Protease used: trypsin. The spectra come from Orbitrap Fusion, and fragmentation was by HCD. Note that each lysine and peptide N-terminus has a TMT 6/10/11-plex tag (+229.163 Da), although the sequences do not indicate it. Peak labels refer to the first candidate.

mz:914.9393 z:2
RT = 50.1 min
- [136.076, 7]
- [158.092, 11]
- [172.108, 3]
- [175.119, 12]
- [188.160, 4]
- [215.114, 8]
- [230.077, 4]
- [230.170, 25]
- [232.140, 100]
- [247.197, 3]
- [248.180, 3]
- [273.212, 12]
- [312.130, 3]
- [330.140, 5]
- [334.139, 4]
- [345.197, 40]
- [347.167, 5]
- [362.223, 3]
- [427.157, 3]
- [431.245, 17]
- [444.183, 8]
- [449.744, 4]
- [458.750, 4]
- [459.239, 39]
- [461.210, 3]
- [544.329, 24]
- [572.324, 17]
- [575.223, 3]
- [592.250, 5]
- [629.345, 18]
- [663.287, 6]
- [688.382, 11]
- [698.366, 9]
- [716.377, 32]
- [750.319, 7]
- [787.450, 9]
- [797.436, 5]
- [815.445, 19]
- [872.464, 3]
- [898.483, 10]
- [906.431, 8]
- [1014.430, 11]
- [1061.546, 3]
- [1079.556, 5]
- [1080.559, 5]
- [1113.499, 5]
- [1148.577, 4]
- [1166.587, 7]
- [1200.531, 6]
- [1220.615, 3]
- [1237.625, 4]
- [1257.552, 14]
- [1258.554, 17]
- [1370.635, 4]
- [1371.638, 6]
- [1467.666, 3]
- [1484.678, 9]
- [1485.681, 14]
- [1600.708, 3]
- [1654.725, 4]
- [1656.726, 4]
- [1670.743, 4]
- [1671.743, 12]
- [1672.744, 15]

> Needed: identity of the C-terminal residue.
That is arginine (R).

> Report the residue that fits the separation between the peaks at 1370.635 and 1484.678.
That is a gap of 114.043, so it matches asparagine (N) (residue mass 114.043).

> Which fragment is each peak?
- y1, 175.119
- y2, 232.140
- y3, 347.167
- y4, 461.210
- y5, 592.250
- y6, 663.287
- y7, 750.319
- y9, 1014.430
- y10, 1113.499
- y11, 1200.531
- y12, 1257.552
- y13, 1370.635
- y14, 1484.678
- b1, 345.197
- b2, 459.239
- b3, 572.324
- b4, 629.345
- b5, 716.377
- b6, 815.445
- b8, 1079.556
- b9, 1166.587
- b10, 1237.625
- y1-NH3, 158.092
- y2-NH3, 215.114
- y3-NH3, 330.140
- y4-NH3, 444.183
- y5-NH3, 575.223
- b5-H2O, 698.366
- b6-H2O, 797.436
- b7-H2O, 898.483
- b8-H2O, 1061.546
- b9-H2O, 1148.577
- a2, 431.245
- a3, 544.329
- a5, 688.382
- a6, 787.450
- prec-NH3 2+, 906.431
- int ND, 230.077
- imm Y, 136.076
- intact tag, 230.170
- b8 iso1, 1080.559
- y12 iso1, 1258.554
- y13 iso1, 1371.638
- y14 iso1, 1485.681

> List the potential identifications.
DNLGSVTYSAMNDGR
Match confidence: confident

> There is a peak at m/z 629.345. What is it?
What appears at m/z 629.345 is b4, namely the first 4 residues (DNLG), charge 1+.

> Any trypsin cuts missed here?
No site was missed.

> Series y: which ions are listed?
y1, y2, y3, y4, y5, y6, y7, y9, y10, y11, y12, y13 and y14.